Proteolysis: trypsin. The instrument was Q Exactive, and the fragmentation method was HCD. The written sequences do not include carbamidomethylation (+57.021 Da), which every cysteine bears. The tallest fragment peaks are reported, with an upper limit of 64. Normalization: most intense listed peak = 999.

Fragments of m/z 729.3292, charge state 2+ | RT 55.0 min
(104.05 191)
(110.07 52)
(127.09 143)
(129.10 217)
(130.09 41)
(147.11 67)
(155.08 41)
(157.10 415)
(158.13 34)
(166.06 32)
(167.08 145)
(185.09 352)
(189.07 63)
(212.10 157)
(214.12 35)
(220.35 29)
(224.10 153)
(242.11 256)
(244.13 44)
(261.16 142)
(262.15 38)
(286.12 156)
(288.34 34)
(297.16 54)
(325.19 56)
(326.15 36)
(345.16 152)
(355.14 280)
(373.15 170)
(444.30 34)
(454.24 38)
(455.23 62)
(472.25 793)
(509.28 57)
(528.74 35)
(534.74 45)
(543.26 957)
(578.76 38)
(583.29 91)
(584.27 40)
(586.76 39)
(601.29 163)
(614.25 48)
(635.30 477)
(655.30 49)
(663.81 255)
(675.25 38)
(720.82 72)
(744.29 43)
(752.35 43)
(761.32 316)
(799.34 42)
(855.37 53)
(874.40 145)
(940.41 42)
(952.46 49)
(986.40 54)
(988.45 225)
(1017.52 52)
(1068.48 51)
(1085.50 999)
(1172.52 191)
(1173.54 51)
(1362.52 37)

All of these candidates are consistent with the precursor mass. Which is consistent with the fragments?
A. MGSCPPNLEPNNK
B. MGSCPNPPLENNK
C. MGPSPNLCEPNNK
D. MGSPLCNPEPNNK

C, which is MGPSPNLCEPNNK. Matches (b and y ions) = 9 for A, 6 for B, 17 for C and 11 for D.

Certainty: 0.99
Fragment assignments: 147.11 = y1, 261.16 = y2, 472.25 = y4, 601.29 = y5, 761.32 = y6, 874.40 = y7, 988.45 = y8, 1085.50 = y9, 543.26 = y9²⁺, 1172.52 = y10, 586.76 = y10²⁺, 635.30 = y11²⁺, 663.81 = y12²⁺, 189.07 = b2, 286.12 = b3, 373.15 = b4, 986.40 = b9, 129.10 = y1-H2O, 130.09 = y1-NH3, 244.13 = y2-NH3, 454.24 = y4-H2O, 455.23 = y4-NH3, 583.29 = y5-H2O, 584.27 = y5-NH3, 744.29 = y6-NH3, 1068.48 = y9-NH3, 534.74 = y9-NH3²⁺, 655.30 = y12-NH3²⁺, 355.14 = b4-H2O, 345.16 = a4, 720.82 = prec-NH3²⁺, 127.09 = int(GP-CO), 155.08 = int(GP), 157.10 = int(PS-CO), 167.08 = int(PS-H2O), 185.09 = int(PS), 212.10 = int(PN), 224.10 = int(GPS-H2O), 242.11 = int(GPS), 325.19 = int(PNL), 326.15 = int(PNN), 509.28 = int(PSPNL), 614.25 = int(PNLCE), 104.05 = immonium M